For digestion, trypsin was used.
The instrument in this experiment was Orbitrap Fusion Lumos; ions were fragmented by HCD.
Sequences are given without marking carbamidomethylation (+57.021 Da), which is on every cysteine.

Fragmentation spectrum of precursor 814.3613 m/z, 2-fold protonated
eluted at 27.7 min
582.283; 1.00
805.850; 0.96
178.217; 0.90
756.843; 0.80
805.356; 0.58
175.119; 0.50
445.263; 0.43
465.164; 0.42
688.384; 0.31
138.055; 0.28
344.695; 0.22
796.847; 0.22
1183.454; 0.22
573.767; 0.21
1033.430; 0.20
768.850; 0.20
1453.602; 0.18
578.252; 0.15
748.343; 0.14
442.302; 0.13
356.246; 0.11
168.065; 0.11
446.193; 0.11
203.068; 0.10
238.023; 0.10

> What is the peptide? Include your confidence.
DSFDISCDKDNRR
How sure: secure
Lower-ranked matches: none close

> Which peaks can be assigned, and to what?
m/z 175.119: y1
m/z 203.068: b2
m/z 445.263: y3
m/z 465.164: b4
m/z 573.767: y9-NH3 2+
m/z 578.252: b5
m/z 582.283: y9 2+
m/z 688.384: y5
m/z 748.343: y12-NH3 2+
m/z 756.843: y12 2+
m/z 805.356: precursor-H2O 2+
m/z 805.850: precursor-NH3 2+
m/z 1183.454: b10
m/z 1453.602: b12

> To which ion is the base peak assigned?
It is y9 2+ at m/z 582.283: the last 9 residues (ISCDKDNRR), charge 2+.

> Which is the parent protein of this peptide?
Cathelicidin antimicrobial peptide (CAMP, Q9GLV5), residues 119 to 131 (shared; other genes: 1).